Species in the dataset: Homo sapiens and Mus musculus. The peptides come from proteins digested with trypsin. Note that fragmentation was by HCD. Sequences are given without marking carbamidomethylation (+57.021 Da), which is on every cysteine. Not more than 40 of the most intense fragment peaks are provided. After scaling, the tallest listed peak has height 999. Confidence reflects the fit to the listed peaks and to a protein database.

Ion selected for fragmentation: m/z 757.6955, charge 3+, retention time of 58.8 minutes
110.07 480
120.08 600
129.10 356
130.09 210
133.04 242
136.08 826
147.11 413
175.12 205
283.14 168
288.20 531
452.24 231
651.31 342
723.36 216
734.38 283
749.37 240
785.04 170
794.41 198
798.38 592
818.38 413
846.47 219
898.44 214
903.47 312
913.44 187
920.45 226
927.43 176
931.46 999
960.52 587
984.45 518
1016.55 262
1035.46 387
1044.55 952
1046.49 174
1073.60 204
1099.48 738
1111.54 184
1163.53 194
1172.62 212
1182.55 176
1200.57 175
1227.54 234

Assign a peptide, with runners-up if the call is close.
* CSVIRDSLLQDGEFTM[Oxidation]DLR, confident, 99%

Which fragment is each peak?
120.08 imm F
133.04 a1
175.12 y1
288.20 y2
651.31 y5
734.38 y6-CH4SO
798.38 y6
818.38 b7
913.44 b8-H2O
920.45 y8-CH4SO
927.43 y7
931.46 b8
984.45 y8
1044.55 b9
1099.48 y9
1163.53 y10-CH4SO
1172.62 b10
1227.54 y10